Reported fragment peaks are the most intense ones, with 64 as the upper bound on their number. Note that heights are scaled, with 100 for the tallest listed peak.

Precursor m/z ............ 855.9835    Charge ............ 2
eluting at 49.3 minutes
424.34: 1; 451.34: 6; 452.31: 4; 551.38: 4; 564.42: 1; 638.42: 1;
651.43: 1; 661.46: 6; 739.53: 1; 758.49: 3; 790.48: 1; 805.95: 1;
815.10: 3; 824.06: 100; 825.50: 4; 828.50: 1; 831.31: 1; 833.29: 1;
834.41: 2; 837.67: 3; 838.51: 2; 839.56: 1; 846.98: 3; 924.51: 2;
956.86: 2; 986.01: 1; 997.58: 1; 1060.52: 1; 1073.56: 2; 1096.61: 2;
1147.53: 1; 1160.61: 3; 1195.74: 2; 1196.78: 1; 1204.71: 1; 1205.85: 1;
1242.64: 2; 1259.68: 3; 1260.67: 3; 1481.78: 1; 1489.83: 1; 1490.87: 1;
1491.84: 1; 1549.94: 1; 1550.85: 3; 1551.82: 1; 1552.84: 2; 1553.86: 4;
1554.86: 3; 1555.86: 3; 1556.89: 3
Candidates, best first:
* [TMTpro]-FVSTM[Oxidation]SSSIK[TMTpro] - highly likely
Mods: a TMTpro tag on the N-terminus, oxidation on M5 and a TMTpro tag on K10; Calculated monoisotopic mass: 1709.9519 Da; Precursor error: +0.3 ppm; Cleavages seen: 6 of 9; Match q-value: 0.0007; Taxon: Homo sapiens; Peptide ends: one end was not made by the enzyme; Order not shown by the fragments: S3-M5
Labelled peaks: 451.34 (y(1)) | 452.31 (b(1)) | 551.38 (b(2)) | 564.42 (y(2)) | 651.43 (y(3)) | 825.50 (y(5)) | 846.98 (prec-18(2+)) | 1060.52 (b(7)) | 1160.61 (y(8)) | 1259.68 (y(9)) | 1260.67 (b(9))

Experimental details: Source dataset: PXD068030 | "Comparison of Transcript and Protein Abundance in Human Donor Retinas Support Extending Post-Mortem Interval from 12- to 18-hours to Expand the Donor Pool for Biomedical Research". The sample material stems from Homo sapiens. Conditions of this sample: material: retina (macular punch inferior to fovea); mixed in multiplex: post-mortem interval 12 h and 18 h, 7 donors; fraction: high pH fraction 31% acetonitrile. The digest was prepared with trypsin. Measured on Orbitrap Eclipse (CID). Fragments were measured at unit resolution, so match them within 0.5 m/z.